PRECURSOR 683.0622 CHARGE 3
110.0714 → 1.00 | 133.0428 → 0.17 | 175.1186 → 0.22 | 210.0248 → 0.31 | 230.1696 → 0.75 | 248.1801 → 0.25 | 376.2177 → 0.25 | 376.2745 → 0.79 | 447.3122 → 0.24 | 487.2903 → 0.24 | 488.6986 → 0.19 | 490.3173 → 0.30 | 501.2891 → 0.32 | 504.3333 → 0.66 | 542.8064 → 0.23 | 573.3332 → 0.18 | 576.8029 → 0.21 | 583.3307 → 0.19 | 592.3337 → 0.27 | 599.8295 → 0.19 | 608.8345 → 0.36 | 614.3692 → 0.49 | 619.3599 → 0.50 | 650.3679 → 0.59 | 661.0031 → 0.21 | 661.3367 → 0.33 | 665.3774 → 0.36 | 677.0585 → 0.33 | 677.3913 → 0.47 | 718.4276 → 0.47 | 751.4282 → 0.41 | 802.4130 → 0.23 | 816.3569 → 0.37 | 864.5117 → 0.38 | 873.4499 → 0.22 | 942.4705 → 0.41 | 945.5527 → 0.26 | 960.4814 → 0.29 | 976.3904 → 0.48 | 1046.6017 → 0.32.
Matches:
1) (+229.16)-VLGDHLHTNLVENK(+229.16) (very high)
Mods: a TMT 6/10/11-plex tag on the N-terminus and a TMT 6/10/11-plex tag on K14 | Molecular formula: C85[13C]8H153N23[15N]2O26 | Calculated monoisotopic mass: 2046.1628 Da | Matched intensity: 60% | Source protein: Glutamine synthetase (DQK91_03950, A0A6P1ZJN8) | Protein positions: 412-425 | Taxon: Oceanidesulfovibrio marinus | Order not shown by the fragments: V1-D4
Matched peaks:
y1 376.2745
y2 490.3173
y3 619.3599
y4 718.4276
y6 945.5527
y7 1046.6017
y8²⁺ 592.3337
b4 614.3692
b5 751.4282
b5²⁺ 376.2177
b6 864.5117
b7²⁺ 501.2891
b9²⁺ 608.8345
b10²⁺ 665.3774
y8-H2O²⁺ 583.3307
b8-H2O²⁺ 542.8064
b9-H2O²⁺ 599.8295
p-H2O³⁺ 677.0585
immonium H 110.0714
tag ion 230.1696
p-H2O³⁺ isotope 677.3913

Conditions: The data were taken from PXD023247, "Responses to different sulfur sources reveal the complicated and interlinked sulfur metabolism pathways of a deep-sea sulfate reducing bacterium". This one is from Oceanidesulfovibrio marinus. Conditions of this sample: run type: fraction series; strain: CS1; material: cells. Digested with trypsin. The peptide ions were fragmented by HCD; the mass spectrometer was Q Exactive Plus.